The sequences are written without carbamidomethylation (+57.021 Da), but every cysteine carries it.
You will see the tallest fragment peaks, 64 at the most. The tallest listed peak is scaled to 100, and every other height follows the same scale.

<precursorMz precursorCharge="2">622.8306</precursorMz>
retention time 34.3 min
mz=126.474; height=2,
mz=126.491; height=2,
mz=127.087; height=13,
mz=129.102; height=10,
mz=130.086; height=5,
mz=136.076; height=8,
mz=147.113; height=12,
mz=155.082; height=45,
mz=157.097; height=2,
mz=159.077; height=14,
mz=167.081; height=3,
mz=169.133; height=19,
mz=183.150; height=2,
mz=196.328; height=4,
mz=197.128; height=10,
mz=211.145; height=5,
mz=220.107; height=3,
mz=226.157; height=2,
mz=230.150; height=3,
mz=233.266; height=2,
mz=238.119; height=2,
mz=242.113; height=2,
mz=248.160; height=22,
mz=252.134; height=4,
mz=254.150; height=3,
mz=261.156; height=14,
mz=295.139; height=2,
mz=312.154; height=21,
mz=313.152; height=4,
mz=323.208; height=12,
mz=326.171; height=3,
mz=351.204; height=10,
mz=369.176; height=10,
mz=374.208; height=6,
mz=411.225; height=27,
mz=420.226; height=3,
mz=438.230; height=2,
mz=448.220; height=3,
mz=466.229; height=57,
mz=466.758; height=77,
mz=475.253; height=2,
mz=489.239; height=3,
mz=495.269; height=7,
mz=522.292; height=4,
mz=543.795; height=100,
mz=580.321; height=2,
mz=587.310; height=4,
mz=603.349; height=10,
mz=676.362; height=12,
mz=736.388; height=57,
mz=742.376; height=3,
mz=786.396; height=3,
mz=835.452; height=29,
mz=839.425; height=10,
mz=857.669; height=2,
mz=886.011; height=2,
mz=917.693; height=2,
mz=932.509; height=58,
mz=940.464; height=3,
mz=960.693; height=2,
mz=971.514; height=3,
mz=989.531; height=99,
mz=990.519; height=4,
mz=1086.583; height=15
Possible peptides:
1. ASPGPVDPIYTK (firm, 99%)
Molecular formula: C57H89N13O18
Theoretical neutral mass: 1243.6449 Da
Mass error: +1.4 ppm
Bonds covered: 9 of 11
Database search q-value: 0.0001
Protein: NADP-dependent oxidoreductase domain-containing protein (SMACR_02438, A0A8S8ZTM0)
Taxon: Sordaria macrospora
Observed mass: 1243.647 Da
Residues whose order the peaks leave open: D7-I9
Marked peaks: int(PG-CO) at 127.087, y1-H2O at 129.102, y1-NH3 at 130.086, Imm-Y at 136.076, y1 at 147.113, int(PG) at 155.082, b2 at 159.077, int(PV-CO) at 169.133, int(PI-CO) at 183.150, int(PV) at 197.128, int(PI) at 211.145, y2-H2O at 230.150, b3-H2O at 238.119, int(SPG) at 242.113, y2 at 248.160, int(PGP) at 252.134, int(GPV) at 254.150, b4-H2O at 295.139, int(PVD) at 312.154, b4 at 313.152, int(DPI) at 326.171, int(PGPV) at 351.204, int(GPVD) at 369.176, int(PIY) at 374.208, y3 at 411.225, int(PGPVD) at 466.229, y8²⁺ at 466.758, int(PIYT) at 475.253, y9²⁺ at 495.269, int(PVDPI) at 522.292, y10²⁺ at 543.795, y11²⁺ at 587.310, y5-H2O at 603.349, y6 at 736.388, y7 at 835.452, y8 at 932.509, y9-H2O at 971.514, y9 at 989.531, y10 at 1086.583

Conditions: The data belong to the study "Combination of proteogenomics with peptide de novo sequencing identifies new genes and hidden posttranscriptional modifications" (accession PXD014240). Sample species: Sordaria macrospora. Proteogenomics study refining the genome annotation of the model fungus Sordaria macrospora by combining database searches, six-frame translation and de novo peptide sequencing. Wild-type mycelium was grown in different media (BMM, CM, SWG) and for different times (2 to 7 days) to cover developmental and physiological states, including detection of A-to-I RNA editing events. Conditions of this sample: strain: R19027 (wild type); genotype: wild type; genome: PRJNA391581; material: mycelium; time: 7 days; medium: BMM liquid medium; method: trypsin digestion, pH 8. The proteins underwent trypsin digestion.